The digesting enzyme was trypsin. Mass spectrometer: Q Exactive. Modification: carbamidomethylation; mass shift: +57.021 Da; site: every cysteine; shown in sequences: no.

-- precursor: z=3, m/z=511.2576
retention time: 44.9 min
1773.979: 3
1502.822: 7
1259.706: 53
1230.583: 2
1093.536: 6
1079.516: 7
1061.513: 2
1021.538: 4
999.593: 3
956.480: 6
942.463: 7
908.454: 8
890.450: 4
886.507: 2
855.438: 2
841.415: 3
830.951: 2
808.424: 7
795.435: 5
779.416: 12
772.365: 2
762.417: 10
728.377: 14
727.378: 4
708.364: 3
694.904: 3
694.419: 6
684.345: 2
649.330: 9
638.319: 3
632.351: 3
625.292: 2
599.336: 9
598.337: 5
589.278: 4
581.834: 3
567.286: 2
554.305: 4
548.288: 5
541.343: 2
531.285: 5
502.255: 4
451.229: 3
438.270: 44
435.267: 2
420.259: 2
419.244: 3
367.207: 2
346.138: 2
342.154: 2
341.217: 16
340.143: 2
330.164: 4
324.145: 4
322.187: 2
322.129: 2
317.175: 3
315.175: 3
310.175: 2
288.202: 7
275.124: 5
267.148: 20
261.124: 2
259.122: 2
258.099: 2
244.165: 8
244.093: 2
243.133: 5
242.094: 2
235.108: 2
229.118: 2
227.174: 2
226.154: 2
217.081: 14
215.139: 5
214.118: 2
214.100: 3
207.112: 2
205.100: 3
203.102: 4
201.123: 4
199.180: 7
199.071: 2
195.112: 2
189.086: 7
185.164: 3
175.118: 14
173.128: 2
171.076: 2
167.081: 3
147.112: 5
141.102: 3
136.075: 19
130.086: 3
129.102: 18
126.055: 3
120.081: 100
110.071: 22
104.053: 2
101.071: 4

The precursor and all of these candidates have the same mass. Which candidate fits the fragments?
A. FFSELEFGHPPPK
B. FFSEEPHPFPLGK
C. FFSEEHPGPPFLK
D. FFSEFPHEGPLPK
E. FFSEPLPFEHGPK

A, sequence FFSELEFGHPPPK.

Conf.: highly likely
Also possible: FSFELEFGHPPPK, less likely
Fragment annotation (best match): 110.071 (H immonium) | 120.081 (F immonium) | 129.102 (y1-H2O) | 130.086 (y1-NH3) | 147.112 (y1) | 226.154 (y2-H2O) | 244.165 (y2) | 267.148 (a2) | 330.164 (int(SEL)) | 341.217 (y3) | 342.154 (int(FGH)) | 420.259 (y4-H2O) | 438.270 (y4) | 567.286 (y10-NH3^2) | 632.351 (y6) | 779.416 (y7) | 890.450 (y8-H2O) | 908.454 (y8) | 1021.538 (y9)